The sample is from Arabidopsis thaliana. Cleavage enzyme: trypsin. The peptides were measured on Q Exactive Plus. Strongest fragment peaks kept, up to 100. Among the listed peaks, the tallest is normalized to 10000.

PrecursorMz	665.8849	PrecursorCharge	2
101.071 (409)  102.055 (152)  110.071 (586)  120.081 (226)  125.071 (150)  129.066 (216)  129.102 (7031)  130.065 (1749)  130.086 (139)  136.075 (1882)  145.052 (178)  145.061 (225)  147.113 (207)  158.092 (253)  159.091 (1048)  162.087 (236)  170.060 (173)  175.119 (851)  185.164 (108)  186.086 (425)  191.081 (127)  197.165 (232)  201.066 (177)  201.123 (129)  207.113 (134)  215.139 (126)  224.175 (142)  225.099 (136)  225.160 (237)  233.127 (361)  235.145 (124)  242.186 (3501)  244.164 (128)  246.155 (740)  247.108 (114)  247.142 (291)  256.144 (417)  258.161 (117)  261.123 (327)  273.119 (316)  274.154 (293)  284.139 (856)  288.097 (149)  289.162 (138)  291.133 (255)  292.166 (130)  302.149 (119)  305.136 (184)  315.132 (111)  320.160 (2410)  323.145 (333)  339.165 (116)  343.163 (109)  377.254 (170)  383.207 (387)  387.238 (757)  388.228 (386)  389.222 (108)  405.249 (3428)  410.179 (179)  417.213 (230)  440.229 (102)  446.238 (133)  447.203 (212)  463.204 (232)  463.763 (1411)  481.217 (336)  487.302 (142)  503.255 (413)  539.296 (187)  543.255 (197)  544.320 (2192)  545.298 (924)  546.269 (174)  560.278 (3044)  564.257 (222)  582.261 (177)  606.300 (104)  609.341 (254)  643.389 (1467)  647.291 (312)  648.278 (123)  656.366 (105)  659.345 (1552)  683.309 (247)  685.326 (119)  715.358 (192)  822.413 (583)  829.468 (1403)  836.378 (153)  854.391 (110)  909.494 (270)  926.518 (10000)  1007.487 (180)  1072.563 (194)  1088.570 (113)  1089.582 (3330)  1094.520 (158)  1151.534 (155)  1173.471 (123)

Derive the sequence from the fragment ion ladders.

The precursor sits at m/z 665.8849 with charge 2+, so the neutral mass is 1329.755 Da.

y ions, from the C-terminus, starting at water plus a proton (19.018):
y1 175.119: +156.101 = R
y2 289.162: +114.043 = N
y3 388.228: +99.066 = V
y4 487.302: +99.074 = V
y5 544.320: +57.018 = G
y6 643.389: +99.069 = V
y7 829.468: +186.079 = W
y8 926.518: +97.050 = P
y9 1089.582: +163.064 = Y
MH+ exceeds the last y ion by 241.18, corresponding to a gap that could be K + L/I

b series (read from the N-terminus; start 1.007, a proton):
b2 242.186: +241.179 = a gap that could be K + L/I
b3 405.249: +163.063 = Y

Reading, N- to C-terminus: <gap 241.179>YPWVGVVNR (unresolved stretches are given as masses).

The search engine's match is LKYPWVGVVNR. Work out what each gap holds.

241.179 = LK (calculated 241.179)
Whole peptide: calculated 1329.756 Da, measured 1329.755.

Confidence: 0.99
Ions assigned: immonium Y at 136.075, y1-NH3 at 158.092, immonium W at 159.091, y1 at 175.119, b2-H2O at 224.175, b2-NH3 at 225.160, int YP-CO at 233.127, b2 at 242.186, int PW-CO at 256.144, int YP at 261.123, int PW at 284.139, y2 at 289.162, int KY at 292.166, a3 at 377.254, int PWV at 383.207, b3-H2O at 387.238, y3 at 388.228, b3 at 405.249, int PWVG at 440.229, int YPW at 447.203, y8++ at 463.763, y4 at 487.302, int PWVGV at 539.296, y5 at 544.320, y9++ at 545.298, int YPWV at 546.269, y10++ at 609.341, y6 at 643.389, y7 at 829.468, y8-NH3 at 909.494, y8 at 926.518, y9-NH3 at 1072.563, y9 at 1089.582